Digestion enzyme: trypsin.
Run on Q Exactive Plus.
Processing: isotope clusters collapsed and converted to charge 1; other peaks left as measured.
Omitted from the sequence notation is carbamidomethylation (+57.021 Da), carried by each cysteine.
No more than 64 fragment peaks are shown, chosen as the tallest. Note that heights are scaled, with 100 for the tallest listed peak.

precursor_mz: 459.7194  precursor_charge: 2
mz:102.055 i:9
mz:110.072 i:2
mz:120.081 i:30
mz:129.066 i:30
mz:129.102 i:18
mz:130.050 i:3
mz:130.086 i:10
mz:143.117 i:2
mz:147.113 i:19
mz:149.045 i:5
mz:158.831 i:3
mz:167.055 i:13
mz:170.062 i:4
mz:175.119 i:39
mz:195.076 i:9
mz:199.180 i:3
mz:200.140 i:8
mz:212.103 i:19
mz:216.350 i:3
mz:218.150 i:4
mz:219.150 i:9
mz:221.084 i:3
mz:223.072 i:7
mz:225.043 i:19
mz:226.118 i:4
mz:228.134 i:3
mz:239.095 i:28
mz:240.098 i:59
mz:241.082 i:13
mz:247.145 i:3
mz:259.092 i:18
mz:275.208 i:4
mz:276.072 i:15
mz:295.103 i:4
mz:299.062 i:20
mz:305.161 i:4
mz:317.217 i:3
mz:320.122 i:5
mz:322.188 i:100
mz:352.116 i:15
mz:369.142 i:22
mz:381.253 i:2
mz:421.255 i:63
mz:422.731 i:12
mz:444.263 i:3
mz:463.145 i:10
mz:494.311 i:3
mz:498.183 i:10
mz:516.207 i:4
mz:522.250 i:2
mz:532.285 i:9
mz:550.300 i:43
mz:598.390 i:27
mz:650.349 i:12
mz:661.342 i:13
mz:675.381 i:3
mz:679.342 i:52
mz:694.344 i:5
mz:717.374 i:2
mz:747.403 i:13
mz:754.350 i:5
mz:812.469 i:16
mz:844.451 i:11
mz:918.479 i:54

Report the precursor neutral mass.
Computed: 917.424 Da. Method: (m/z − 1.00728) × 2.

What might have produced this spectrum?
[Gln->pyro-Glu]-QQEEVFR (99%)

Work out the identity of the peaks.
175.119,y1
322.188,y2
421.255,y3
550.300,y4
679.342,y5
240.098,b2
369.142,b3
498.183,b4
305.161,y2-NH3
532.285,y4-H2O
223.072,b2-NH3
352.116,b3-NH3
212.103,a2
219.150,int. VF-CO
241.082,int. EE-H2O
247.145,int. VF
259.092,int. EE
102.055,imm E
120.081,imm F

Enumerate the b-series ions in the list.
b2, b3 and b4.

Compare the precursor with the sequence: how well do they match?
m/z calculated: 459.7194. Resulting error: -0.1 ppm.

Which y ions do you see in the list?
y1, y2, y3, y4 and y5.

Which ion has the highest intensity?
m/z 322.188 is assigned as y2, that is, the last 2 residues (FR), charge 1+.